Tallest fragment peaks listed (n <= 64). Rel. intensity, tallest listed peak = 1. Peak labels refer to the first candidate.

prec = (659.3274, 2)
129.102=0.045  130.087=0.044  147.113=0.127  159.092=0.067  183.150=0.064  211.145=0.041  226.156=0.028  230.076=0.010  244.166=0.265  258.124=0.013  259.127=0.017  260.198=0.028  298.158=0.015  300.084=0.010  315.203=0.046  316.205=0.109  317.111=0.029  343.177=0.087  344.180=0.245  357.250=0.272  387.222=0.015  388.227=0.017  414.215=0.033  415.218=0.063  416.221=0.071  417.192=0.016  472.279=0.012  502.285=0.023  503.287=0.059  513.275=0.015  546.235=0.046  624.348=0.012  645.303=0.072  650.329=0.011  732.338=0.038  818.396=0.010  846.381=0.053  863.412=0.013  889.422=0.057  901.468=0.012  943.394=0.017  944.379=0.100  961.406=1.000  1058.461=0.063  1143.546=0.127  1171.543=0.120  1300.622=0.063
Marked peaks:
ion	m/z
y1-H2O	129.102
y1-NH3	130.087
y1	147.113
internal PI-CO	183.150
internal PI	211.145
internal ND	230.076
y2	260.198
internal SND	317.111
y3	357.250
b3	417.192
y4	472.279
b4	546.235
b5	645.303
precursor-H2O++	650.329
b6	732.338
b7	846.381
y8	901.468
b8-H2O	943.394
b8-NH3	944.379
b8	961.406
b9	1058.461
y10-H2O	1143.546
b10	1171.543
Likeliest peptide: RMEEVSNDPIK (99%)
Modifications: none; Elemental formula: C54H92N16O20S; Mass error: +0.6 ppm; Share of listed intensity explained: 63%; Cleavages seen: 8 of 10; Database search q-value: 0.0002; Source protein: Heterogeneous nuclear ribonucleoprotein U-like protein 1 (LOC113505054, A0A7E5WSU1); Protein positions: 350-360; Protein's organism: Trichoplusia ni

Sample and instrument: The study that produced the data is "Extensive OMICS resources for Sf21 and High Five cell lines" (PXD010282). The study's record names Spodoptera frugiperda and Trichoplusia ni. Recorded for this sample: strain: High Five; material: cells; extract: tryptic peptides, high pH reversed-phase prefractionated; method: MaxQuant Andromeda peak list, HCD FTMS. Digestion was done with trypsin. The software merged each recognised isotope cluster into one peak at charge 1.